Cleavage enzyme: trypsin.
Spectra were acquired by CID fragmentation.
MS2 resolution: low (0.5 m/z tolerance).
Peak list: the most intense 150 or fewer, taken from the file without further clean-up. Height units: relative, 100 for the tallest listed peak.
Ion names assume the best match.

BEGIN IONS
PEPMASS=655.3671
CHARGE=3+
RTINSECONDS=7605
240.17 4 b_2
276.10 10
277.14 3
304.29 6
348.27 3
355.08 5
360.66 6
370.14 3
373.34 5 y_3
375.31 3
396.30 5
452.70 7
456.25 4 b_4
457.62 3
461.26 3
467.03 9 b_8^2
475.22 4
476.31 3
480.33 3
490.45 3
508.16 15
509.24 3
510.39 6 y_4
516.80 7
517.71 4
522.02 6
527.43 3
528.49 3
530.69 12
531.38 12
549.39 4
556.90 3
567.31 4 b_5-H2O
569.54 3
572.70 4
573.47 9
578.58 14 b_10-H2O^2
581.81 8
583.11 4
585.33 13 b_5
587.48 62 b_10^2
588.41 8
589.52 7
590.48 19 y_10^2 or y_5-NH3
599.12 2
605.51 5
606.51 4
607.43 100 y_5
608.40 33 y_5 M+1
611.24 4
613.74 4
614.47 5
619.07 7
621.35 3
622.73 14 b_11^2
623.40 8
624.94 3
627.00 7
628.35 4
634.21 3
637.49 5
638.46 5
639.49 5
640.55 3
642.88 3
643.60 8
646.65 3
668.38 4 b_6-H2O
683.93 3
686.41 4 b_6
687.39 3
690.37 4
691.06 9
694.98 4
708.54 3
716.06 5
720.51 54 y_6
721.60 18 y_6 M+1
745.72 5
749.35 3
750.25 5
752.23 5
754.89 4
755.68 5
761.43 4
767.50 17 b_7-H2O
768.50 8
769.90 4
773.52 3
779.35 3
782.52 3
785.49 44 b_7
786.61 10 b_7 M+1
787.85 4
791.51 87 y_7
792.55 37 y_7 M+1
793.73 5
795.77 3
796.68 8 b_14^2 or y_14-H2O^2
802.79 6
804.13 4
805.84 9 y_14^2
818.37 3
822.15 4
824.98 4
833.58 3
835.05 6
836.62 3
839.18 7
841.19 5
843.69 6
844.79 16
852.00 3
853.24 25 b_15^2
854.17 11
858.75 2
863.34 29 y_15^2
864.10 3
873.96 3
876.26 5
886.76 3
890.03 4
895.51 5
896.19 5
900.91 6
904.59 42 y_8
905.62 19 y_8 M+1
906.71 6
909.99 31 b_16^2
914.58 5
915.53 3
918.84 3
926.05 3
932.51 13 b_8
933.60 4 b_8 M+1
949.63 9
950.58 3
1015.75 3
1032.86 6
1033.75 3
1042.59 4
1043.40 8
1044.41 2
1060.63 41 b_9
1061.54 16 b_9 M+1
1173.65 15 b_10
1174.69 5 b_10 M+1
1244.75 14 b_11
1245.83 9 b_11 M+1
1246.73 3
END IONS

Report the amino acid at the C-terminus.
K, that is, lysine.

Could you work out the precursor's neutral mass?
Evaluating 3 × (m/z − 1.00728) gives 1963.079 Da.

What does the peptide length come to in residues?
17 residues long.

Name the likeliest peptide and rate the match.
(-17.03)-QKDTETVFQLALPHLIK - almost certain

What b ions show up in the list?
b2, b4, b5, b6, b7, b8, b9, b10, b11, b15 and b16.

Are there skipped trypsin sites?
The number of missed sites is 1: after K2.